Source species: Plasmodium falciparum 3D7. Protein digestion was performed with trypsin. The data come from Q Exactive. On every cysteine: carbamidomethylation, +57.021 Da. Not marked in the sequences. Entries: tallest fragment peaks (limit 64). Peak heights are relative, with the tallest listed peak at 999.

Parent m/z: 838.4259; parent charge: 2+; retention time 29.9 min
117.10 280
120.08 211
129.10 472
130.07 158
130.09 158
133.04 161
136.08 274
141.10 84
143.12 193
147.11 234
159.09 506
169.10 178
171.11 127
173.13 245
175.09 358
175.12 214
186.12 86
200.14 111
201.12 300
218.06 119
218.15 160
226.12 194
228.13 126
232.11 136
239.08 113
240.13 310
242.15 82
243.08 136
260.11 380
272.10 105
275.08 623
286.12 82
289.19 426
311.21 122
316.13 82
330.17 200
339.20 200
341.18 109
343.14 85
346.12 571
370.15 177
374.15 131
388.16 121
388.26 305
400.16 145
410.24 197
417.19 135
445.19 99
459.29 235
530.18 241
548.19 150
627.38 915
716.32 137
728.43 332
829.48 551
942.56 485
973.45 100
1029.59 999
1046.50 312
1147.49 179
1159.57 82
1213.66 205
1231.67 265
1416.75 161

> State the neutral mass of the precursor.
The m/z less the proton mass (1.00728), all multiplied by 2, is 1674.837 Da.

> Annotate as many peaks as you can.
y1+ +K: 147.11
y2+ +A: 218.15
y3+ +A: 289.19
y4+ +V: 388.26
y5+ +A: 459.29
y7+ +PA: 627.38
y8+ +T: 728.43
y9+ +T: 829.48
y10+ +L: 942.56
y11+ +S: 1029.59
y12+ +W(ox): 1231.67
y15+ +GGA: 1416.75
b2+ +VC: 260.11
b4+ +GG: 374.15
b5+ +A: 445.19
y1-H2O+: 129.10
y1-NH3+: 130.09
y2-H2O+: 200.14
y2-NH3+: 201.12
y12-H2O+: 1213.66
a2+: 232.11
a5+: 417.19
internal PA-CO: 141.10
internal AV-CO: 143.12
internal PA: 169.10
internal AV: 171.11
internal CG: 218.06
internal PAA: 240.13
internal AAV: 242.15
internal CGG: 275.08
internal PAAV: 339.20
internal TPAA: 341.18
internal CGGA: 346.12
internal GGAW(ox): 388.16
internal PAAVA: 410.24
immonium C(cam): 133.04
immonium W: 159.09

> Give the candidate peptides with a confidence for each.
VCGGAW(ox)SLTTPAAVAAK 0.90